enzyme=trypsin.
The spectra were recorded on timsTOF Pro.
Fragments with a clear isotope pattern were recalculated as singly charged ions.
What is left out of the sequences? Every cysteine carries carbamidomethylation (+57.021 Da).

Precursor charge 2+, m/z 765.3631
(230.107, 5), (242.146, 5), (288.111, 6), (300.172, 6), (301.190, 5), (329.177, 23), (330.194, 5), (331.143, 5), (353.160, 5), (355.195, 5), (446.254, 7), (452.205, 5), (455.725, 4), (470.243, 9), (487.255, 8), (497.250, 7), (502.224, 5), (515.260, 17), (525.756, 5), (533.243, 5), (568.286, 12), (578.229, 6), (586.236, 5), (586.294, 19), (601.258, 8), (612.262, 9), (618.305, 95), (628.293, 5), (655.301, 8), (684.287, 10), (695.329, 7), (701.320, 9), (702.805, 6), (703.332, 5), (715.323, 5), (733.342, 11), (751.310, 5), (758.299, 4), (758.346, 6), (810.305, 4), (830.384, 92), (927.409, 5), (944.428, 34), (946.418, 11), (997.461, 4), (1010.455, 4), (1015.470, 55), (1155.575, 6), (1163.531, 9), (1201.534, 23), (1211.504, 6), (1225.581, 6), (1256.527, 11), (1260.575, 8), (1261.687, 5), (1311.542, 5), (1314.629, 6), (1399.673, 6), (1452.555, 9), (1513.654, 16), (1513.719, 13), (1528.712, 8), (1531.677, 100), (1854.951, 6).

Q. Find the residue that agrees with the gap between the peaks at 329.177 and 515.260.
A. The interval measures 186.083 and matches tryptophan (W), residue mass 186.079.

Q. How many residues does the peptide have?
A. Peptide length = 14 residues.

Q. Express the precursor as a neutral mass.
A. Neutral mass: 1528.712 Da; formula: (m/z − 1.00728) × 2.

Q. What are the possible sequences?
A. SQLWANPDPSEASK
P(correct): 99%

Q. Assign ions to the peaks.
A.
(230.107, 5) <?>, (242.146, 5) <?>, (288.111, 6) <?>, (300.172, 6) <?>, (301.190, 5) <a3+>, (329.177, 23) <b3+>, (330.194, 5) <?>, (331.143, 5) <?>, (353.160, 5) <?>, (355.195, 5) <?>, (446.254, 7) <?>, (452.205, 5) <?>, (455.725, 4) <?>, (470.243, 9) <?>, (487.255, 8) <?>, (497.250, 7) <b4-H2O+>, (502.224, 5) <?>, (515.260, 17) <b4+>, (525.756, 5) <?>, (533.243, 5) <?>, (568.286, 12) <b5-H2O+>, (578.229, 6) <?>, (586.236, 5) <?>, (586.294, 19) <b5+>, (601.258, 8) <?>, (612.262, 9) <?>, (618.305, 95) <y6+>, (628.293, 5) <?>, (655.301, 8) <?>, (684.287, 10) <?>, (695.329, 7) <?>, (701.320, 9) <?>, (702.805, 6) <?>, (703.332, 5) <?>, (715.323, 5) <y7-H2O+>, (733.342, 11) <y7+>, (751.310, 5) <?>, (758.299, 4) <?>, (758.346, 6) <?>, (810.305, 4) <?>, (830.384, 92) <y8+>, (927.409, 5) <y9-NH3+>, (944.428, 34) <y9+>, (946.418, 11) <?>, (997.461, 4) <y10-H2O+>, (1010.455, 4) <?>, (1015.470, 55) <y10+>, (1155.575, 6) <?>, (1163.531, 9) <?>, (1201.534, 23) <y11+>, (1211.504, 6) <?>, (1225.581, 6) <?>, (1256.527, 11) <?>, (1260.575, 8) <?>, (1261.687, 5) <?>, (1311.542, 5) <?>, (1314.629, 6) <y12+>, (1399.673, 6) <?>, (1452.555, 9) <?>, (1513.654, 16) <?>, (1513.719, 13) <?>, (1528.712, 8) <?>, (1531.677, 100) <?>, (1854.951, 6) <?>.

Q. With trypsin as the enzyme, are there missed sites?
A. No.

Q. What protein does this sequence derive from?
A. Spermatogenesis associated 31 subfamily D, member 1D (Spata31d1d, E9Q5W2), residues 596 to 609.

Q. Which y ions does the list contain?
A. y6, y7, y8, y9, y10, y11 and y12.